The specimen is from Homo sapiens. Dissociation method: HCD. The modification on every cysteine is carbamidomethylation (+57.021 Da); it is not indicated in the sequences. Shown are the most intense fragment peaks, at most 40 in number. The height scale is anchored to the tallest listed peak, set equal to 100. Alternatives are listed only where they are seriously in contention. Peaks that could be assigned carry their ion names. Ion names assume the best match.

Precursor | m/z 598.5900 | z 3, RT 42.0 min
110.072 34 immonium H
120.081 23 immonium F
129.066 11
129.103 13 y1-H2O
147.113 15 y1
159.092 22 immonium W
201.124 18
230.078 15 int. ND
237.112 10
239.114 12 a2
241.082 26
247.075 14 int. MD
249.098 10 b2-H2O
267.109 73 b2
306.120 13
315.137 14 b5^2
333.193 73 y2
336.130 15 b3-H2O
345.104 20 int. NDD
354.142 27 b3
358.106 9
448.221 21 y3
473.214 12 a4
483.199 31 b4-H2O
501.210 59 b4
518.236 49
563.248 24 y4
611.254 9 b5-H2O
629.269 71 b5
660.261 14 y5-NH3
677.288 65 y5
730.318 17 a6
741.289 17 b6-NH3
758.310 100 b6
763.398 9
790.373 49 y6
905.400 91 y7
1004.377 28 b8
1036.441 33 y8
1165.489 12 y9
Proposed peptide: HESFQEMDLNDDWK (confidence 0.99)
Molecular formula: C77H108N20O28S
Theoretical neutral mass: 1792.7363 Da
Cleavages seen: 12 of 13
Source protein: Peptidyl-prolyl cis-trans isomerase FKBP14 (FKBP14, Q9NWM8)
Residues: 141-154
Taxon: Homo sapiens
Precursor neutral mass: 1792.748 Da